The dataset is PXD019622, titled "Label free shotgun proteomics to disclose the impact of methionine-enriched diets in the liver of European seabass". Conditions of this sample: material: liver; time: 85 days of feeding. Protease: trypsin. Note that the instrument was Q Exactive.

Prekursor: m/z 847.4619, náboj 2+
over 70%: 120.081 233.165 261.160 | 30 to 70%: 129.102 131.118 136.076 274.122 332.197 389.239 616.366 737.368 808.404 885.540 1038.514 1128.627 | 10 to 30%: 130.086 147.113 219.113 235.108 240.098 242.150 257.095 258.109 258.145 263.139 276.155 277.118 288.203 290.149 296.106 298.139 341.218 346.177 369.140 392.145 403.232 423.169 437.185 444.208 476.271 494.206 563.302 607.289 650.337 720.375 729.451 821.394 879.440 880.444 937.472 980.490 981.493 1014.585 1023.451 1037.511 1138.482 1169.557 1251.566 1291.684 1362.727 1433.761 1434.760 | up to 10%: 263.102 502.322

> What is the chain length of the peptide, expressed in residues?
The peptide has 15 residues.

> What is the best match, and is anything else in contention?
LFAAYNEGVINLLEK
Reliability: confident, 99%
Next best: -

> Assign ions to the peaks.
147.113 is y1, 276.155 is y2, 389.239 is y3, 502.322 is y4, 616.366 is y5, 729.451 is y6, 885.540 is y8, 1014.585 is y9, 1128.627 is y10, 1291.684 is y11, 1362.727 is y12, 1433.761 is y13, 261.160 is b2, 332.197 is b3, 403.232 is b4, 129.102 is y1-H2O, 130.086 is y1-NH3, 258.145 is y2-H2O, 233.165 is a2, 219.113 is internal FA, 235.108 is internal AY, 290.149 is internal FAA, 341.218 is internal INL, 120.081 is imm F, 136.076 is imm Y, 1434.760 is y13 isotope
Probably mixed in: LC[Carbamidomethyl]YVALDFEQEMGTAASSSSLEK (3+), giving 274.122 is b2, 437.185 is b3, 476.271 is y4, 563.302 is y5, 607.289 is b5, 650.337 is y6, 720.375 is b6, 737.368 is y7, 808.404 is y8, 879.440 is y9, 980.490 is y10, 1037.511 is y11